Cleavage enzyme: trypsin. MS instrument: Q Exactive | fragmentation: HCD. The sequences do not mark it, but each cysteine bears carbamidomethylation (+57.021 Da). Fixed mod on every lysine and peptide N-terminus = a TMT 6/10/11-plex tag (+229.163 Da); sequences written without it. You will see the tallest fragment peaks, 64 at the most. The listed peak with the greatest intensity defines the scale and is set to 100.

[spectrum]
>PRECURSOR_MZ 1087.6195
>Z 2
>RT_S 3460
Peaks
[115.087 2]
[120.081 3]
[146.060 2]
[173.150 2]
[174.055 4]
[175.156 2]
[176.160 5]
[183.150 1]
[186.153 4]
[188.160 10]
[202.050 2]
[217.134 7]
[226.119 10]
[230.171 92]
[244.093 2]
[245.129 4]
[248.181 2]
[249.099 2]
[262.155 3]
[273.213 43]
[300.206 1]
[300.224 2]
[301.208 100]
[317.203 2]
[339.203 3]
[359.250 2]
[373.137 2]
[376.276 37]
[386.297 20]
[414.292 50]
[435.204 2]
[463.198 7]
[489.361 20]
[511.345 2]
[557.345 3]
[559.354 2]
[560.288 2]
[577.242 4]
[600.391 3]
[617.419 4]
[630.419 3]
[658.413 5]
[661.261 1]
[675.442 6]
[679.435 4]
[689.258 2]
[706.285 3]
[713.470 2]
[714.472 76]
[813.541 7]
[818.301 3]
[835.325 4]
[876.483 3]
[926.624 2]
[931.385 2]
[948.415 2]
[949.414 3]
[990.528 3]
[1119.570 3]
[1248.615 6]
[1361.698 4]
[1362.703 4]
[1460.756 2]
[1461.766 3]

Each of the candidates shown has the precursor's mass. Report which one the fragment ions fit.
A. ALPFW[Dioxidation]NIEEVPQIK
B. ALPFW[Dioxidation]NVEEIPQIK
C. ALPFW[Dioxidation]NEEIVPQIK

C. Number of matched b and y ions: 13 for A, 11 for B and 16 for C.

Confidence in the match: 90%
Marked peaks: y1 (376.276); y2 (489.361); y3 (617.419); y4 (714.472); y5 (813.541); y6 (926.624); b1 (301.208); b2 (414.292); b3 (511.345); b4 (658.413); b5 (876.483); b6 (990.528); b7 (1119.570); b8 (1248.615); b9 (1361.698); b10 (1460.756); y1-NH3 (359.250); y3-NH3 (600.391); a1 (273.213); a2 (386.297); a4 (630.419); PF-CO internal (217.134); PQ internal (226.119); NE internal (244.093); PF internal (245.129); PQI internal (339.203); NEE internal (373.137); PFW[Dioxidation] internal (463.198); PFW[Dioxidation]N internal (577.242); PFW[Dioxidation]NE internal (706.285); PFW[Dioxidation]NEE internal (835.325); imm(F) (120.081); whole tag (230.171); b9 isotope (1362.703); b10 isotope (1461.766)